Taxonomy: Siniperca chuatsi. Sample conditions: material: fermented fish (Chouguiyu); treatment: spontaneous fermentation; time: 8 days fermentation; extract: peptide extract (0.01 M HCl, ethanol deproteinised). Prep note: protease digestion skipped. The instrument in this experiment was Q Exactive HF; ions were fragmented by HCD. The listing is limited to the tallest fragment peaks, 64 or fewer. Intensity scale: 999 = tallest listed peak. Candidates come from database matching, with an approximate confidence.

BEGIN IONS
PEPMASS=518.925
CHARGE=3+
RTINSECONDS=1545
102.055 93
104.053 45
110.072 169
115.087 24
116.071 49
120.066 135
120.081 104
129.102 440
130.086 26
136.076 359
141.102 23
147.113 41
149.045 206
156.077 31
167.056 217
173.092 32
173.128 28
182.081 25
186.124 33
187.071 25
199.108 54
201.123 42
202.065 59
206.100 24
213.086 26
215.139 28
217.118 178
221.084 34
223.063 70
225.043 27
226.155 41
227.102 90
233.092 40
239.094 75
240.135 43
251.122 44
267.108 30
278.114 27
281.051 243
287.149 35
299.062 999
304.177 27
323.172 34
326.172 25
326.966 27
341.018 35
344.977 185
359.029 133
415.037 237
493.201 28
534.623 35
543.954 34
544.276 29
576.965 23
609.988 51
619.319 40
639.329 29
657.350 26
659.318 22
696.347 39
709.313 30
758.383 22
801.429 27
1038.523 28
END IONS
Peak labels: 136.076 imm(Y) | 217.118 y(2) | 110.072 imm(H) | 120.066 y(1) | 102.055 y(1)-H2O | 199.108 y(2)-H2O | 696.347 y(12) 2+ | 709.313 y(6) | 639.329 y(11) 2+ | 493.201 internal-PEEH | 278.114 b(2) | 758.383 b(6)-NH3 | 659.318 b(5)-NH3
Rank 1: YNELRVAPEEHPT
Confidence: probable
Modified residues: none
Formula: C68H103N19O23
Calculated monoisotopic mass: 1553.7474 Da
Share of listed intensity explained: 22%
Bonds covered: 5 of 12
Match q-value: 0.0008
Protein match: Skeletal muscle alpha-actin (Q6TKP3)
Residues whose order the peaks leave open: E3-A7, P8-H11